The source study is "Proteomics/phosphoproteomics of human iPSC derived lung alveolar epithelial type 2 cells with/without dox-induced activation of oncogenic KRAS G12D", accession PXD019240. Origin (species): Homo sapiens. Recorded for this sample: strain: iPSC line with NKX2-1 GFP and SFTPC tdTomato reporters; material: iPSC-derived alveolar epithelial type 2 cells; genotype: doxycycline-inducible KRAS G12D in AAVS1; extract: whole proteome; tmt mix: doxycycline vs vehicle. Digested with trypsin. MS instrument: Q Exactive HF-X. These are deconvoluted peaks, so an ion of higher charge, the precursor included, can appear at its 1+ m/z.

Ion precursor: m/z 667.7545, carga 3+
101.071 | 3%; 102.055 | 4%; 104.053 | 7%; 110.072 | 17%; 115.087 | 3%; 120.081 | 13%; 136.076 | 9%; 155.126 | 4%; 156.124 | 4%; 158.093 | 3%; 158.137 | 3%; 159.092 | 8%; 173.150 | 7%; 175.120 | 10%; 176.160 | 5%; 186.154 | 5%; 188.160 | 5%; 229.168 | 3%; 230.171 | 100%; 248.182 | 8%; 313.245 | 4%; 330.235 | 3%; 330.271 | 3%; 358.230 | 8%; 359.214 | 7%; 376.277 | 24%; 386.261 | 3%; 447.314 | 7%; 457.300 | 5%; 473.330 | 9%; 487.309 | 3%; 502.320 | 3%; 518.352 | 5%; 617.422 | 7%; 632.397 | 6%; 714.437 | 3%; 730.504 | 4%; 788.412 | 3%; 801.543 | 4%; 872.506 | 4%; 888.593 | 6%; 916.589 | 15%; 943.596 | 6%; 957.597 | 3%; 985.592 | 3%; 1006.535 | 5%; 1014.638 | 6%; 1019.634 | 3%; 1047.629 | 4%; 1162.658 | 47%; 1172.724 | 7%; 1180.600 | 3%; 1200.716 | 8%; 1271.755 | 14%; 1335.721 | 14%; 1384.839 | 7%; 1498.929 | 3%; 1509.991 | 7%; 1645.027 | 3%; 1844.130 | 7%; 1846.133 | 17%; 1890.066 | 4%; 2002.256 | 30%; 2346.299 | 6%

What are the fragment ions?
230.171 whole tag
376.277 y1
1271.755 b7
358.230 b1
1200.716 b6
159.092 imm. W
1172.724 a6
617.422 y3
1384.839 b8
1014.638 b5
943.596 b4
457.300 b2
730.504 y4
102.055 imm. E
801.543 y5
330.235 a1
487.309 y2-NH3
101.071 imm. Q

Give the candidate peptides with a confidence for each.
#1 (tmt)-QVEK(tmt)AWALLQK(tmt) (0.99)

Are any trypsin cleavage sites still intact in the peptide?
1 left uncut: after K4.